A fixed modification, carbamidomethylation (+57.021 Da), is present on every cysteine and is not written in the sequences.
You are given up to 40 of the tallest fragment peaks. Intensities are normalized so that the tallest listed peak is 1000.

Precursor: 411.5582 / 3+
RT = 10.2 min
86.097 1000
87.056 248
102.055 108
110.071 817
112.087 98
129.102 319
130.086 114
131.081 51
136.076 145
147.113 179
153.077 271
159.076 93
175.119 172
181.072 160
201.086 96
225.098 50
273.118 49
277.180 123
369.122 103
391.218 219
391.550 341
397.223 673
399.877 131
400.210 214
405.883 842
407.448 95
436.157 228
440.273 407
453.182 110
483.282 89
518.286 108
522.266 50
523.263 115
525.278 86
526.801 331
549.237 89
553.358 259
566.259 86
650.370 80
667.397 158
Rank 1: [Carbamyl]-HSANINLHRK (confidence 99%)
Modified residues: carbamylation on the N-terminus; Source protein: Zinc finger protein basonuclin-2 (BNC2, Q6ZN30); Location: 881-890; Protein's organism: Homo sapiens; Measured neutral mass: 1231.653 Da; Residues the ladder does not order: A3-N4, H8-R9
Explained peaks: Imm-L/I = 86.097, Imm-N = 87.056, Imm-H = 110.071, Imm-R-NH3 = 112.087, y1-H2O = 129.102, y1-NH3 = 130.086, SA-CO internal = 131.081, y1 = 147.113, a1 = 153.077, SA internal = 159.076, b1 = 181.072, SAN internal = 273.118, y4^2 = 277.180, precursor-NH3^3 = 405.883, b4-NH3 = 436.157, y3 = 440.273, b4 = 453.182, y8^2 = 483.282, y9-NH3^2 = 518.286, y9^2 = 526.801, b5-NH3 = 549.237, y4 = 553.358, b5 = 566.259, y5-NH3 = 650.370, y5 = 667.397

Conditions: Source organism: Homo sapiens. Conditions of this sample: strain: U2OS; treatment: untreated; time: 0 h; extract: His10-SUMO-2 conjugate purification (denaturing). The protease used was trypsin. Method used for fragmentation: HCD.